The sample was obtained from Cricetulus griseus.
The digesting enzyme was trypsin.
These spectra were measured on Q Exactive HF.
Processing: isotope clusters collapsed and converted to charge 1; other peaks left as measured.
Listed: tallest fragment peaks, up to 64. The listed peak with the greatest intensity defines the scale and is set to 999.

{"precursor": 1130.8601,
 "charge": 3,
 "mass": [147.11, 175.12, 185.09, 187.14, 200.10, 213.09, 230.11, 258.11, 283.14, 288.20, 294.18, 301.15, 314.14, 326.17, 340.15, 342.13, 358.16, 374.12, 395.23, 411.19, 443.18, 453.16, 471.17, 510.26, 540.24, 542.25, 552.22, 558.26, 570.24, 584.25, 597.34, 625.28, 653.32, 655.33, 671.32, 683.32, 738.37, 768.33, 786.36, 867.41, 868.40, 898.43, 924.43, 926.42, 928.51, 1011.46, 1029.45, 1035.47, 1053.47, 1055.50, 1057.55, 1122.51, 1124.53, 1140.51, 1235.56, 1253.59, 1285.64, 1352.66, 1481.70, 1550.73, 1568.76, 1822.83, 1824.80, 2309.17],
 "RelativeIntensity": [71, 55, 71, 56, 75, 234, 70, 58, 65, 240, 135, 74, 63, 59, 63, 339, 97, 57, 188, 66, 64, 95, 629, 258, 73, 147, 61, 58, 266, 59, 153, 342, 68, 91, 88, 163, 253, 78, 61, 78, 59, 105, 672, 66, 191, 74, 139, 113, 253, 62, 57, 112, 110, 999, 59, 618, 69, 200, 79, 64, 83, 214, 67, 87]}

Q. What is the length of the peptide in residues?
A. 31 residues.

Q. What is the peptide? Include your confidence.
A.
- GAATQELDDQIQANLPDEEVLSEGEIDDTFK | 99%

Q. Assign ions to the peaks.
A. {"y1": 147.11, "y2": 294.18, "y3": 395.23, "y4": 510.26, "y5": 625.28, "y6": 738.37, "y7": 867.41, "y8": 924.43, "y9": 1053.47, "y10": 1140.51, "y11": 1253.59, "y12": 1352.66, "y13": 1481.70, "y16": 1822.83, "b3": 200.10, "b4": 301.15, "b6": 558.26, "b8": 786.36, "b10": 1029.45, "b15": 1568.76, "y9-H2O": 1035.47, "b4-H2O": 283.14, "b5-H2O": 411.19, "b6-H2O": 540.24, "b7-H2O": 653.32, "b11-H2O": 1124.53, "b15-H2O": 1550.73, "internal PD-CO": 185.09, "internal PD": 213.09, "internal TQ": 230.11, "internal QE": 258.11, "internal ELD-H2O": 340.15, "internal PDE": 342.13, "internal ELD": 358.16, "internal DEE": 374.12, "internal PDEE": 471.17, "internal PDEEV": 570.24, "internal PDEEVL": 683.32}